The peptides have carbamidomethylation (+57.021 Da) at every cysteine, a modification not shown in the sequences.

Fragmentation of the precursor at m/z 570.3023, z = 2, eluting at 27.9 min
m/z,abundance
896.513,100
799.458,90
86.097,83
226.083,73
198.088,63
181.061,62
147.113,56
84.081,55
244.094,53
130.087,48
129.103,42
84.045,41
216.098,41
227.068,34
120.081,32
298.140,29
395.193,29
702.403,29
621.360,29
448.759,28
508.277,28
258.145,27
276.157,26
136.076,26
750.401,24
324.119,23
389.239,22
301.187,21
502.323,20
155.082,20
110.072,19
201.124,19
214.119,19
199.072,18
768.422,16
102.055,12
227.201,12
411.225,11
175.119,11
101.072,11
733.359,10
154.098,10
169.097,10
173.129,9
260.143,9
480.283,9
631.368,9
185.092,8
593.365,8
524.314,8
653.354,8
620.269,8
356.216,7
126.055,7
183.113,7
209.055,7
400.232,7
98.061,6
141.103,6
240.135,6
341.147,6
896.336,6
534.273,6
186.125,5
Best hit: QDPPAELLEK - 99%
Elemental formula: C50H82N12O18 | Theoretical neutral mass: 1138.5870 Da | Mass error: +2.7 ppm | Share of listed intensity explained: 70% | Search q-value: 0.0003 | Organism: Sordaria macrospora | Residues whose order the peaks leave open: Q1-D2
Marked peaks:
imm(E-H2O): 84.045
imm(K-NH3): 84.081
imm(L/I): 86.097
a1: 101.072
imm(E): 102.055
y1-H2O: 129.103
y1-NH3: 130.087
internal-PA-CO: 141.103
y1: 147.113
internal-PA: 169.097
a2: 216.098
b2-H2O: 226.083
b2-NH3: 227.068
b2: 244.094
y2-H2O: 258.145
y2: 276.157
internal-PAE: 298.140
b3-NH3: 324.119
b3: 341.147
y3: 389.239
internal-PPAE: 395.193
y7^2: 400.232
internal-PAEL: 411.225
y8^2: 448.759
y4: 502.323
internal-PPAEL: 508.277
b6-H2O: 620.269
internal-PPAELL: 621.360
y5: 631.368
internal-PAELLE: 653.354
y6: 702.403
b7-H2O: 733.359
y7: 799.458
y8: 896.513

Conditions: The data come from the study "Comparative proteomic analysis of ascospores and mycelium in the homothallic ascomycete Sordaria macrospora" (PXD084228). Sample source (organism): Sordaria macrospora. Recorded for this sample: genotype: wild type; medium: SWG medium. Proteins were cut into peptides with trypsin. Precursors were fragmented using HCD; instrument: Q Exactive HF.